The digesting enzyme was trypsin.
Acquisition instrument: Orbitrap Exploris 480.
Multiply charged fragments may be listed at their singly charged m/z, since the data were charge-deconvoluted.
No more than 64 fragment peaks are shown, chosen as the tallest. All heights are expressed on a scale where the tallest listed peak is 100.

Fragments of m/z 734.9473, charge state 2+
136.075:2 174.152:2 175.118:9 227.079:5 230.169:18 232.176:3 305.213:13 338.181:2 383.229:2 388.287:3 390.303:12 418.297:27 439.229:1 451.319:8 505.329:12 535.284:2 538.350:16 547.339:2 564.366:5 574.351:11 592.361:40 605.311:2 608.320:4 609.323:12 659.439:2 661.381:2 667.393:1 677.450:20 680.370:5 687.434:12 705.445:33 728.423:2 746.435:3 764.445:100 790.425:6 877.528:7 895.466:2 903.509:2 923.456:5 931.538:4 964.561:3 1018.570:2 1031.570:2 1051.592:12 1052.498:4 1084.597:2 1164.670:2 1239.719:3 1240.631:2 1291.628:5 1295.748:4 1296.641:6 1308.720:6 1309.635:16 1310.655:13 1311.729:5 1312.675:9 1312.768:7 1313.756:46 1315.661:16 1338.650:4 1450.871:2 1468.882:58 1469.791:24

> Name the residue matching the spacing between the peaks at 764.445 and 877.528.
Between the peaks lies a gap of 113.083, matching leucine or isoleucine (L/I), for which the residue mass is 113.084.

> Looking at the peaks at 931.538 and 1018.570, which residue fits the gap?
With a residue mass of 87.032, serine (S) matches the gap of 87.032.

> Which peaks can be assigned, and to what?
451.319 = y1 +K[TMTpro] | 538.350 = y2 +S | 667.393 = y3 +E | 764.445 = y4 +P | 877.528 = y5 +I | 964.561 = y6 +S | 1051.592 = y7 +S | 418.297 = b1 +[TMTpro]-L | 505.329 = b2 +S | 592.361 = b3 +S | 705.445 = b4 +I | 931.538 = b6 +PE | 1018.570 = b7 +S | 746.435 = y4-H2O | 574.351 = b3-H2O | 687.434 = b4-H2O | 390.303 = a1 | 564.366 = a3 | 677.450 = a4 | 1468.882 = precursor | 305.213 = tag ion

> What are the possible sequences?
1. [TMTpro]-LSSIPESK[TMTpro] - 0.99

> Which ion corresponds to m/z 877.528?
Ion y5 is the peak at m/z 877.528: the last 5 residues (IPESK), charge 1+.